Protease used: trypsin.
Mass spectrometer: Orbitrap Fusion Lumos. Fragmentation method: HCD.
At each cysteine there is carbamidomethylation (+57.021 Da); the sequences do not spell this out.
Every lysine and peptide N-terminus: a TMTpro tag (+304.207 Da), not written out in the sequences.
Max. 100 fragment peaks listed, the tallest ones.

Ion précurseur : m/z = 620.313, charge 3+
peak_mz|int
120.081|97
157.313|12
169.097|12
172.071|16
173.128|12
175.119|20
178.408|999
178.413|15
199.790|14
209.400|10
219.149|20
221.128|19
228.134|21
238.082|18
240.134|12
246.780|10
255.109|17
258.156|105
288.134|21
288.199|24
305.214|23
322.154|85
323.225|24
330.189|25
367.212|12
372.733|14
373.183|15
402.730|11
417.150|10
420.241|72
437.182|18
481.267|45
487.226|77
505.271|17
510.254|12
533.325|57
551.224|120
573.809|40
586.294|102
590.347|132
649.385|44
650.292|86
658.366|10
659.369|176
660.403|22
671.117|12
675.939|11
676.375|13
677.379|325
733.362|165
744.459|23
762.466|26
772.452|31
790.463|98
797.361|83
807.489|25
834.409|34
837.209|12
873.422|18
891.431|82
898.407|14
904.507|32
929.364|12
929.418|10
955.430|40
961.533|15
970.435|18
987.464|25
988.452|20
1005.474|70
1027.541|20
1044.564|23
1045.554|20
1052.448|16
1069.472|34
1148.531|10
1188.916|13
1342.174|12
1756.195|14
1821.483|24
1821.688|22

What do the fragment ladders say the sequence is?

The 3+ precursor ion, m/z 620.313, has neutral mass 1857.917 Da.

Starting from water plus a proton (19.018), the y series reads from the C-terminus:
y1 175.119: +156.101 = R
y2 322.154: +147.035 = M(+15.99)
y3 437.182: +115.028 = D
y4 551.224: +114.042 = N
y5 650.292: +99.068 = V
y6 797.361: +147.069 = F
y7 898.407: +101.046 = T
y8 955.430: +57.023 = G
y9 1069.472: +114.042 = N
MH+ minus the last y ion: 789.45 = a stretch that the mass alone does not identify

b ions in order from the N-terminus, measured from a proton (1.007):
b1 420.241: +419.234 = D with the terminal +304.21
b2 533.325: +113.084 = L/I
b3 590.347: +57.022 = G
b4 677.379: +87.032 = S
b5 790.463: +113.084 = L/I
b6 904.507: +114.044 = N
b7 961.533: +57.026 = G

With a calculated mass of 1857.922 Da, DLGSLNGTFVNDM[+15.9949]R is the matched peptide. The steps do not tell L from I, so the letters chosen there are not shown by the ladders.

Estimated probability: 99%
Marked peaks:
y1: 175.119
y2: 322.154
y3: 437.182
y4: 551.224
y5: 650.292
y6: 797.361
y7: 898.407
y8: 955.430
y9: 1069.472
b1: 420.241
b2: 533.325
b3: 590.347
b4: 677.379
b5: 790.463
b6: 904.507
b7: 961.533
y2-CH4SO: 258.156
y3-CH4SO: 373.183
y4-CH4SO: 487.226
y5-CH4SO: 586.294
y6-CH4SO: 733.362
y7-CH4SO: 834.409
y8-CH4SO: 891.431
y9-CH4SO: 1005.474
y9-NH3: 1052.448
b4-H2O: 659.369
b5-H2O: 772.452
b8-H2O: 1044.564
b8-NH3: 1045.554
a4: 649.385
a5: 762.466
immonium F: 120.081
cleaved tag: 305.214